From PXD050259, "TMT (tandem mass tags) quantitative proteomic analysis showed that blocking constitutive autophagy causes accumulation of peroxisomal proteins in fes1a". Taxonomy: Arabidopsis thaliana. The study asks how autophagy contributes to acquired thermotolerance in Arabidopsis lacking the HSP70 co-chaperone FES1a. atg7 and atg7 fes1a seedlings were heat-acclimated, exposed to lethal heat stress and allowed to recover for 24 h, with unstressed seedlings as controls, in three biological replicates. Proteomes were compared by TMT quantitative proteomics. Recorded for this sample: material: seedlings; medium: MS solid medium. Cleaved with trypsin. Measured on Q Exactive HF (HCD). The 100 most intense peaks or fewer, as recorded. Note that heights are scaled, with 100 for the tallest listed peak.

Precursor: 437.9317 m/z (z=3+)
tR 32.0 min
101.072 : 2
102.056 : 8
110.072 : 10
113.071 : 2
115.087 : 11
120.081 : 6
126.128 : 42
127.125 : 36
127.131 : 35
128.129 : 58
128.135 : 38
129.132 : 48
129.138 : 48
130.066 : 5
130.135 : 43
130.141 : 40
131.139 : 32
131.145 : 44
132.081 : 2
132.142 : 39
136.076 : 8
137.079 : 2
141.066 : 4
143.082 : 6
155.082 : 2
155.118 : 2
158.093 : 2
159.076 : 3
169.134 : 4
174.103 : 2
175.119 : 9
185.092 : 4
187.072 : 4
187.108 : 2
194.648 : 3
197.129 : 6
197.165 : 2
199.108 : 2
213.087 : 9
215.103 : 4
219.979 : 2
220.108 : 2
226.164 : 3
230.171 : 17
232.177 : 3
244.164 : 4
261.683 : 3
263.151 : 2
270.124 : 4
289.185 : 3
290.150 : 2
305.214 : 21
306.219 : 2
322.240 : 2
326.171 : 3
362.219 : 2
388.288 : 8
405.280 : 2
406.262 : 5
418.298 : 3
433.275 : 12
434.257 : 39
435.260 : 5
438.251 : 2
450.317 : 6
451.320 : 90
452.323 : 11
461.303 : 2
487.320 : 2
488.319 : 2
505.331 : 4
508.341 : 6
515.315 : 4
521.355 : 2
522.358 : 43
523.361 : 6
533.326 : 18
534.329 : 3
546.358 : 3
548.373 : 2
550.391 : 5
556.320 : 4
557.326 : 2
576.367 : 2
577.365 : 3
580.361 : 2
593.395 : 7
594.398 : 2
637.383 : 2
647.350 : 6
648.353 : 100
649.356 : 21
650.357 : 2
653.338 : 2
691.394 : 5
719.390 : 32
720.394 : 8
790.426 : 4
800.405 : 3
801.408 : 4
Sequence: (tmtpro)-EVDAAAK(tmtpro) - 99%
Formula: C45[13C]14H100N10[15N]4O18; Monoisotopic mass: 1310.7691 Da; Error: +3.2 ppm; Intensity explained: 82%; Bonds covered: 6 of 6; Precursor neutral mass: 1310.773 Da; Stretches of unproven order: none
Ions assigned: 102.056: immonium E, 115.087: int. AA-CO, 126.128: tag reporter, 127.125: tag reporter, 127.131: tag reporter, 128.129: tag reporter, 128.135: tag reporter, 129.132: tag reporter, 129.138: tag reporter, 130.135: tag reporter, 130.141: tag reporter, 131.139: tag reporter, 131.145: tag reporter, 132.142: tag reporter, 143.082: int. AA, 159.076: int. DA-CO, 187.072: int. DA, 187.108: int. VD-CO, 215.103: int. VD, 226.164: y1++, 261.683: y2++, 305.214: tag ion, 306.219: tag ion 13C, 406.262: a1, 434.257: b1, 435.260: b1 13C, 451.320: y1, 452.323: y1 13C, 505.331: a2, 515.315: b2-H2O, 522.358: y2, 523.361: y2 13C, 533.326: b2, 534.329: b2 13C, 576.367: y3-NH3, 593.395: y3, 594.398: y3 13C, 648.353: b3, 649.356: b3 13C, 650.357: b3 13C2, 691.394: a4, 719.390: b4, 720.394: b4 13C, 790.426: b5